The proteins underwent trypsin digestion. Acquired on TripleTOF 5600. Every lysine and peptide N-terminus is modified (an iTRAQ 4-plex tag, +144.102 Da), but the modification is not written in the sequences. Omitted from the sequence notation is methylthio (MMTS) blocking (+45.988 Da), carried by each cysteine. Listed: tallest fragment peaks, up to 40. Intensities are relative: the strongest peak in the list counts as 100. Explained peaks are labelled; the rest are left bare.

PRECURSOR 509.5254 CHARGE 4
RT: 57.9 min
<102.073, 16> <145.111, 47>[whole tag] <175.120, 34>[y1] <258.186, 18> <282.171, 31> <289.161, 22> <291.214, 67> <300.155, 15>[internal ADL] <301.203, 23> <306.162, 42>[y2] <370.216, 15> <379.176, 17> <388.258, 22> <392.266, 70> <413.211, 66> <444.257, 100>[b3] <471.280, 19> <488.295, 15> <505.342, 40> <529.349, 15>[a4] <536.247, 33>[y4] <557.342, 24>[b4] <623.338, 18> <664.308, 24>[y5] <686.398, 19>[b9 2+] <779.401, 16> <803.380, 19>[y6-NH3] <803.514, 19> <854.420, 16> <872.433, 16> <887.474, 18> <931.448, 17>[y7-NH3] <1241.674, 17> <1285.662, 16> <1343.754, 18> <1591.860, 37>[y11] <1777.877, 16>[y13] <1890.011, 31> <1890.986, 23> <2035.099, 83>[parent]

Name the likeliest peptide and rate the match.
#1 LADLEEKQRQTEMR 0.99